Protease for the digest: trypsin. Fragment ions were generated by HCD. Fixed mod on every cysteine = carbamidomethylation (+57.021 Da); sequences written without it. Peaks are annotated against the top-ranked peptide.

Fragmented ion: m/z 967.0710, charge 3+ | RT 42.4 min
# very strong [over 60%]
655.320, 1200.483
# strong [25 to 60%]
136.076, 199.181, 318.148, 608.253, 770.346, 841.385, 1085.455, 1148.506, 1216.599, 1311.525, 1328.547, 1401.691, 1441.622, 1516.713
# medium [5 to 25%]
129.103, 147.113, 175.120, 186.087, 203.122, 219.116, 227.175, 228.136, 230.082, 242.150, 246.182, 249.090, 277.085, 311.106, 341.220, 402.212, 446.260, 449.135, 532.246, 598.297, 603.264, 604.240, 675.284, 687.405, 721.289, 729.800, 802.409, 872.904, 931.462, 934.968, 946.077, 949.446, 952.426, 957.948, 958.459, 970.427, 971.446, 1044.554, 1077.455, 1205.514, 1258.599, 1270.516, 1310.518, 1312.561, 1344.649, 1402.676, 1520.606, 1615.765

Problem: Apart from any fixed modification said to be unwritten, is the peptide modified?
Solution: Yes. Modification list: oxidation on M1 and oxidation on M13.

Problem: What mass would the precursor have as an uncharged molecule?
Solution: The neutral mass is 2898.191 Da, from (m/z − 1.00728) × 3.

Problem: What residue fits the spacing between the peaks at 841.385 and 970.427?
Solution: The residue matching the gap of 129.042 is glutamate (E), residue mass 129.043.

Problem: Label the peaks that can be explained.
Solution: y(1) +R at 175.120; y(4) +PYY at 598.297; y(5) +G at 655.320; y(6) +D at 770.346; y(7) +A at 841.385; y(8) +E at 970.427; y(9) +D at 1085.455; y(10) +D at 1200.483; y(11) +Q at 1328.547; y(12) +L at 1441.622; b(2) +M(ox)E at 277.085; b(4) +GD at 449.135; b(10) at 1077.455; b(13)^2 +AYM(ox) at 729.800; y(8)-H2O at 952.426; y(11)-H2O at 1310.518; y(11)-NH3 at 1311.525; b(13)-NH3^2 at 721.289; a(2) at 249.090; internal NI at 228.136; internal LQ at 242.150; internal YM(ox) at 311.106; internal GPY at 318.148; imm. Y at 136.076

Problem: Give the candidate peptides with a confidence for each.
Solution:
#1 M(ox)EGDASDKNIAYM(ox)LQDDEADGPYYR [99%]

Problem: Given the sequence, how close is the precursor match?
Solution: Expected m/z 967.0726; deviation -1.7 ppm.